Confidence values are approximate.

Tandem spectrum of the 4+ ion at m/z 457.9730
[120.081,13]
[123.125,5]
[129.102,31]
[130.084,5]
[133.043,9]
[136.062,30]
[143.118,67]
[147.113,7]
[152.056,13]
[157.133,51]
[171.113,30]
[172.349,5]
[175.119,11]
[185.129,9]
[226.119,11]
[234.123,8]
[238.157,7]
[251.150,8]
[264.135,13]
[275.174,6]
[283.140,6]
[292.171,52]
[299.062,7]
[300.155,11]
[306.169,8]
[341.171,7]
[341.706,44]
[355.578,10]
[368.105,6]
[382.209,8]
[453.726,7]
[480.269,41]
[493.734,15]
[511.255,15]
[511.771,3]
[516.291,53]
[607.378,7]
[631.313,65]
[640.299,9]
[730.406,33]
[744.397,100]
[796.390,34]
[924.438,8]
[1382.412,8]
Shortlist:
1. LHPPS(ph)PVPQGVC(cam)PAHR [0.99]
Chemical formula: C77H122N25O23PS
Theoretical neutral mass: 1827.8604 Da
Error: +1.4 ppm
Matched intensity: 16%
Cleavages seen: 6 of 15
Protein match: E3 ubiquitin-protein ligase TRIM11 (TRIM11, Q96F44)
Location: 81-96
Taxon: Homo sapiens
Annotated peaks:
ion	m/z
Imm-C(cam)	133.04
y1	175.12
b2	251.15
b6-H3PO4(2+)	306.17
y9(3+)	341.17
y4	480.27
y9(2+)	511.26
y5	640.30
y7	796.39

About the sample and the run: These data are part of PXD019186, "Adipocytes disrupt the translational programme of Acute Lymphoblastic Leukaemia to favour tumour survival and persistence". Sample origin: Homo sapiens. Sample conditions: strain: Nalm-6; material: leukaemia cells isolated from co-culture; health: acute lymphoblastic leukaemia; medium: RPMI 1640 with 10% FBS; extract: phosphopeptides (TiO2 enrichment). The enzyme used for digestion was trypsin. These spectra were measured on Q Exactive.